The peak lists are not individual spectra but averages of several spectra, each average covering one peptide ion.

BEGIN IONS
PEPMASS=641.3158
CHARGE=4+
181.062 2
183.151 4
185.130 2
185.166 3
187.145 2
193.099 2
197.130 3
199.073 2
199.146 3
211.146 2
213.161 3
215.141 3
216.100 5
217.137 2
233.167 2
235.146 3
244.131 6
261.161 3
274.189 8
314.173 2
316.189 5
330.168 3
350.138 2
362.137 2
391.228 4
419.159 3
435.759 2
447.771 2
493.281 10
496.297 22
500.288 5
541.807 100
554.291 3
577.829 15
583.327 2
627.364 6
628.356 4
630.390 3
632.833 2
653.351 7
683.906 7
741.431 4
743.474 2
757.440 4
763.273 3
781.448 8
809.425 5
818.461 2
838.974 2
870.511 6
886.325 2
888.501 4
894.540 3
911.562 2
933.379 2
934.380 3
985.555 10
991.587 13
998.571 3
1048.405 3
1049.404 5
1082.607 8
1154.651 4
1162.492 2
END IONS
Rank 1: ESYGYNGDYFLVYPIKVNQHR [near certain, 99%]
Cleavages seen: 9 of 20; Protein: Biosynthetic arginine decarboxylase (speA, P21170); Residues the ladder does not order: E1-D8, V17-R21
Peak identities: 199.073 b2-H2O, 362.137 b3-H2O, 391.228 y6++, 419.159 b4-H2O, 447.771 y7++, 496.297 y8++, 577.829 y9++, 627.364 y10++, 653.351 y5, 683.906 y11++, 757.440 y12++, 781.448 y6, 838.974 y13++, 886.325 b8, 894.540 y7, 991.587 y8, 1154.651 y9

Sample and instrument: The sample was obtained from Escherichia coli. Frag. method: HCD.